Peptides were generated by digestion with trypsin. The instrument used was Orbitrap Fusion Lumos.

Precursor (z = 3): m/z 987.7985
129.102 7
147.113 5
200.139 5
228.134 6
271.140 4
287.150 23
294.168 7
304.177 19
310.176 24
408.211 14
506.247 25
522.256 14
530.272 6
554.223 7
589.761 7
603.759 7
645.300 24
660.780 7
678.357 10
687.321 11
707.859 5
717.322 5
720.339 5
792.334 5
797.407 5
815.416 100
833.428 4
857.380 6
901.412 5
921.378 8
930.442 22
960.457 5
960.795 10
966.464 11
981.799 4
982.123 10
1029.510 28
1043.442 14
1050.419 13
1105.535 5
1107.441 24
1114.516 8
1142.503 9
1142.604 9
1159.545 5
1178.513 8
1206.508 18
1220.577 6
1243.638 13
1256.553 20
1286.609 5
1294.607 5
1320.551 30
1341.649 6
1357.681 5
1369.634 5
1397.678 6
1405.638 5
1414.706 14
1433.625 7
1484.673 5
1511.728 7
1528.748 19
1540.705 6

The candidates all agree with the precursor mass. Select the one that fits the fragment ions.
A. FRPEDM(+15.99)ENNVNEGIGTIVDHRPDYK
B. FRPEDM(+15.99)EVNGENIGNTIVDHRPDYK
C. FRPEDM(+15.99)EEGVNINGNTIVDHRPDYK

FRPEDM(+15.99)EEGVNINGNTIVDHRPDYK, candidate C. b and y ions matched: 17 for A, 22 for B and 29 for C.

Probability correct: 99%
Peak annotations:
815.416  y6+
1320.551  b11+
1029.510  y8+
506.247  internal DHRP
310.176  y2+
1107.441  b9+
645.300  b5+
287.150  b2-NH3+
930.442  y7+
1256.553  b11-CH4SO+
1528.748  y13+
304.177  b2+
1206.508  b10+
1043.442  b9-CH4SO+
408.211  y6++
1414.706  y12+
522.256  y4+
1243.638  y10+
1050.419  b8+
966.464  precursor-CH4SO+++
678.357  y5+
982.123  precursor-NH3+++
1142.604  y9+
1142.503  b10-CH4SO+
1178.513  a10+
921.378  b7+
554.223  b9++
129.102  y1-H2O+
660.780  b11++
1511.728  y13-NH3+
1433.625  b12+
603.759  b10++
294.168  internal HR
228.134  internal NI
1220.577  b21++
1397.678  y12-NH3+
530.272  b4+
1540.705  b14-CH4SO+
857.380  b7-CH4SO+
792.334  b6+
1357.681  y11+
1405.638  a12+
1369.634  b12-CH4SO+
200.139  internal NI-CO
717.322  b12++
707.859  y12++
797.407  y6-H2O+
147.113  y1+
271.140  internal GVN
981.799  precursor-H2O+++